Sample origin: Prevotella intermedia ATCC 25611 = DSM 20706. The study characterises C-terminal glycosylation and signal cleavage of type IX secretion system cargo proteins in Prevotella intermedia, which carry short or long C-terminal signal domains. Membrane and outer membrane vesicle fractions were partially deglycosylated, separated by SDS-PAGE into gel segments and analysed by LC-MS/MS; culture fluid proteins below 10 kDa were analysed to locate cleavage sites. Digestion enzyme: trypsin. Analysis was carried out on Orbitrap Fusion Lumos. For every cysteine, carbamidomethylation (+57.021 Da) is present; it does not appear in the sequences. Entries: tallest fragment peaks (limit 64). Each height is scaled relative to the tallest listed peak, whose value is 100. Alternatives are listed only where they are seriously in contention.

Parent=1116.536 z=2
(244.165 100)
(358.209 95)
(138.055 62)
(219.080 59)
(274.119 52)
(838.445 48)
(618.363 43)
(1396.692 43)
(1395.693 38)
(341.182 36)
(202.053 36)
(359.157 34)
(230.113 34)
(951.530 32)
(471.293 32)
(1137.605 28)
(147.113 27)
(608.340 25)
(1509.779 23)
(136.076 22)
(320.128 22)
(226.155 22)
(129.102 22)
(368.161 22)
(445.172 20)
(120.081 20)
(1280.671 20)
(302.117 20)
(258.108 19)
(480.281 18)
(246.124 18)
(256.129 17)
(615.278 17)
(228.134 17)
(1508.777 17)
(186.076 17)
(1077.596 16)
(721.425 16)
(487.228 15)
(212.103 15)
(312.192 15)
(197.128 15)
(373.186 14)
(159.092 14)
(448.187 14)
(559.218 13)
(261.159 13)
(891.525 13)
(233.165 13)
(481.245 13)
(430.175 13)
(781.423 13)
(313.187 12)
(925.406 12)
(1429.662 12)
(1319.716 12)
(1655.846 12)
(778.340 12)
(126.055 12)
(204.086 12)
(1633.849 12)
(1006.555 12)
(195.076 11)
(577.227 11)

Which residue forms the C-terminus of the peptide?
K, that is, lysine.

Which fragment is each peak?
y1 = 147.113, y2 = 244.165, y3 = 358.209, y4 = 471.293, y5 = 618.363, y6 = 781.423, y7 = 838.445, y8 = 951.530, y9 = 1137.605, y10 = 1280.671, y11 = 1395.693, y12 = 1508.777, y13 = 1655.846, b2 = 219.080, b3 = 320.128, b4 = 448.187, b5 = 577.227, y1-H2O = 129.102, y2-H2O = 226.155, y3-NH3 = 341.182, b3-CH4SO = 256.129, b3-H2O = 302.117, b4-H2O = 430.175, b5-H2O = 559.218, int NP = 212.103, int IN = 228.134, int TQ = 230.113, int FI-CO = 233.165, int QE = 258.108, int FI = 261.159, int TQE = 359.157, int GYF = 368.161, int DE(me)W = 445.172, int LGYF = 481.245, imm(F) = 120.081, imm(Y) = 136.076, imm(W) = 159.092, y11 13C = 1396.692, y12 13C = 1509.779

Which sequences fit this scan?
  AM(ox)TQEFIDE(me)WLGYFINPK (strong)

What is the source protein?
Oxaloacetate decarboxylase (CUB97_02835, A0A2M8M7V3), residues 272 to 289 (shared; other genes: 10).